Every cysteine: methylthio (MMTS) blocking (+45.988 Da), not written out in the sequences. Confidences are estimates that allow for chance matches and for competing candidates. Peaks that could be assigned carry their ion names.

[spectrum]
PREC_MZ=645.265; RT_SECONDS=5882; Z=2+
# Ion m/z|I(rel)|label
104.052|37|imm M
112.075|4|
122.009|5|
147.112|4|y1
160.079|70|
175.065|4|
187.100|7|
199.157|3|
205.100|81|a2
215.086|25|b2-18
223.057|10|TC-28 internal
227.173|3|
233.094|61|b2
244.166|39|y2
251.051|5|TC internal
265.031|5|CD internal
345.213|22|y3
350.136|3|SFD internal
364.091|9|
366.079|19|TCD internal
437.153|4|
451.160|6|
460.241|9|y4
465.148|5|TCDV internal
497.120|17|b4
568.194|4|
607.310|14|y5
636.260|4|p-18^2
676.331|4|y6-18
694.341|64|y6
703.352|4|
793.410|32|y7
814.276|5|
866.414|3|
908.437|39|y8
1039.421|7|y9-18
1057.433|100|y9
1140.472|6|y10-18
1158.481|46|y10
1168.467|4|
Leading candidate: MTCDVSFDTPK (99%)
Modifications: only the fixed ones; Formula: C53H84N12O19S3; Monoisotopic mass: 1288.5138 Da; Explained intensity: 83%; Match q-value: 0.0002; Source protein: SnoaL-like domain-containing protein (HPBE_LOCUS351, A0A183F2I9); Residues: 110-120; Species: Heligmosomoides polygyrus; Precursor neutral mass: 1288.515 Da; Specificity: one end was not made by the enzyme; Stretches of unproven order: none

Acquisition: The sample analysed here came from Heligmosomoides polygyrus bakeri. Sample conditions: material: excretory-secretory products; time: L4 stage (6 days post infection). Proteolysis was carried out with trypsin. MS/MS acquired on LTQ Orbitrap Elite.